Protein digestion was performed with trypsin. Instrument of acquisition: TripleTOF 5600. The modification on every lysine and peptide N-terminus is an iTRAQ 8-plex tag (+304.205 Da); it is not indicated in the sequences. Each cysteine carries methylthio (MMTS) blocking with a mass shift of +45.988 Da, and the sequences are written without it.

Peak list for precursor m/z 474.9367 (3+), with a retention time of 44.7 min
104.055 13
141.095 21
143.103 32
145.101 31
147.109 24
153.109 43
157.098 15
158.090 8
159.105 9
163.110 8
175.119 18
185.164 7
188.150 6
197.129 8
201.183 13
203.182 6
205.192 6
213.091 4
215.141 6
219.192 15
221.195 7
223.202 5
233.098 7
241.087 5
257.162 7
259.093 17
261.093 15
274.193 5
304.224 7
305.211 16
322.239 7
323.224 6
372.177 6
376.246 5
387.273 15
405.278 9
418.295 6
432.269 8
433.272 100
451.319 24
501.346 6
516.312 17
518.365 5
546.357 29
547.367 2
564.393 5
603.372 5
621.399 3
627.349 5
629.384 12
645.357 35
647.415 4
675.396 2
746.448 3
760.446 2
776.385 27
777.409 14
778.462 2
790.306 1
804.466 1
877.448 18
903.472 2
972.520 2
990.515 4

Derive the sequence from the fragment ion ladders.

For precursor m/z 474.9367 and charge 3+: neutral mass 1421.788 Da.

y series (read from the C-terminus; start 19.018, water plus a proton):
y1 175.119: +156.101 = R
y3 387.273: +212.154 = a gap that fits L/I + V (order open)
y4 516.312: +129.039 = E
y5 645.357: +129.045 = E
y7 877.448: +232.091 = a gap that fits M + T (order open)
y8 990.515: +113.067 = L/I
The whole peptide (MH+) lies 432.28 above the last y ion, matching Q with the terminal +304.21

The b ions, taken from the N-terminus, build up from a proton (1.007):
b1 433.272: +432.265 = Q with the terminal +304.21
b2 546.357: +113.085 = L/I
b3 647.415: +101.058 = T

Across the two ladders, b 647.415 to the complement of y 645.357: 131.03 = M

Reading, N- to C-terminus: QLTMEE<gap 212.154>R (unresolved stretches are given as masses). L stands for leucine or isoleucine, which have the same mass.

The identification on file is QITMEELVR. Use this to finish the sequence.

LV accounts for the 212.154 gap (calc. 212.152).
The peptide's calculated mass is 1421.786 Da.

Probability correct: 0.99
Annotated peaks:
104.055: immonium M
158.090: y_1-NH3
175.119: y_1
197.129: internal-IT-H2O
215.141: internal-IT
233.098: internal-TM
257.162: y_2-NH3
259.093: internal-EE
261.093: internal-ME
305.211: cleaved tag
372.177: internal-EEL
387.273: y_3
405.278: a_1
433.272: b_1
516.312: y_4
518.365: a_2
546.357: b_2
627.349: y_5-H2O
629.384: b_3-H2O
645.357: y_5
647.415: b_3
760.446: b_4-H2O
877.448: y_7
972.520: y_8-H2O
990.515: y_8